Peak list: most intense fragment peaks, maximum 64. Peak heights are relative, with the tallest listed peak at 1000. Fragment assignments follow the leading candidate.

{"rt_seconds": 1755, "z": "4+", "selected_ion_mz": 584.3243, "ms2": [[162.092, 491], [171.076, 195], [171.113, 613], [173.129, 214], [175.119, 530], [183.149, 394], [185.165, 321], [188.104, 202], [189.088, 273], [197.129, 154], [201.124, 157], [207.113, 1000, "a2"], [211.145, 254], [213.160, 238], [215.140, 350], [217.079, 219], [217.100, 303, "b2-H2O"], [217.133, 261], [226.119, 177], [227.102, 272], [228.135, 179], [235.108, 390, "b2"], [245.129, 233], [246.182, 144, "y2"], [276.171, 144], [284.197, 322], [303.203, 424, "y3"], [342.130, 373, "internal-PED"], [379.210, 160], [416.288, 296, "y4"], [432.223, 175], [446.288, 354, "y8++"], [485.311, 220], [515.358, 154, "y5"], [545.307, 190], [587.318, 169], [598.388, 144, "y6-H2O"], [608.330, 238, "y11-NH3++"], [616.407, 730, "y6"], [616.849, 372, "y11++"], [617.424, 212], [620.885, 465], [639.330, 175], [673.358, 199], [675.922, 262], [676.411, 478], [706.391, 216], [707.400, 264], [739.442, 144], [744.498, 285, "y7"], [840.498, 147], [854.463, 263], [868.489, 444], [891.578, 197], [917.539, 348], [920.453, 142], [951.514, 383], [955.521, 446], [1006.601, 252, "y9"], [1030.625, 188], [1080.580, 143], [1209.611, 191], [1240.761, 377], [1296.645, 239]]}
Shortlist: {"FSELTRPIASPEDFKTVIGVK": 0.99}
Modified residues: none
Elemental formula: C107H172N26O32
Monoisotopic mass: 2333.2631 Da
Precursor error: +2.1 ppm
Intensity explained: 30%
Protein: Putative NHL repeat protein (NITMOv2_1342, A0A0K2G9Z7)
Precursor neutral mass: 2333.268 Da

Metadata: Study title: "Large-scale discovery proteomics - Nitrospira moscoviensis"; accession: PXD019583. Taxon: Nitrospira moscoviensis. Conditions of this sample: strain: M-1; genome: NZ_CP011801.1; material: cells; medium: NOB mineral salts medium with nitrite; setting: membrane bioreactor, steady state; extract: membrane protein fraction (DDM solubilised). The proteins were cleaved with trypsin. Run on Q Exactive.